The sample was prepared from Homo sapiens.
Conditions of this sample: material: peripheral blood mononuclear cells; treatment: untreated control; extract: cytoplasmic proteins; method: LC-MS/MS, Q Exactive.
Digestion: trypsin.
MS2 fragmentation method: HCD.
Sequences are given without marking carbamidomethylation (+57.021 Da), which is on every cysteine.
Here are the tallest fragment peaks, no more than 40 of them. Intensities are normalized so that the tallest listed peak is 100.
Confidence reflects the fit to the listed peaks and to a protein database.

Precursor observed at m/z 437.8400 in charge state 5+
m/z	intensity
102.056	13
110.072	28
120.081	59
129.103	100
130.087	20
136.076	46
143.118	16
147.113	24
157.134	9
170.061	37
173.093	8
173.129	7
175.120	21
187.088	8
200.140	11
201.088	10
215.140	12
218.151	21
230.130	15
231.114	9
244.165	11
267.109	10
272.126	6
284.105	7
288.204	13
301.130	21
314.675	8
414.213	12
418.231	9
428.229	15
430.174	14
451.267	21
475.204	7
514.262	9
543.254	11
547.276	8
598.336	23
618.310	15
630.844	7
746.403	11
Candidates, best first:
#1 LYHELVGLAKDSLKAEAEAK (confidence 90%)
Formula: C98H161N25O31
Monoisotopic mass: 2184.1790 Da
Bonds covered: 9 of 19
Protein: Rho GTPase-activating protein 45 (ARHGAP45, Q92619)
Location: 849-868
Protein's organism: Homo sapiens
Assigned peaks:
  102.06 imm E
  110.07 imm H
  129.10 y1-H2O
  130.09 y1-NH3
  136.08 imm Y
  147.11 y1
  200.14 y2-H2O
  218.15 y2
  272.13 int(AEA)
  414.21 b3
  418.23 y4
  430.17 int(YHE)
  543.25 b4
  547.28 y5
  618.31 y6
  630.84 y12++
  746.40 y7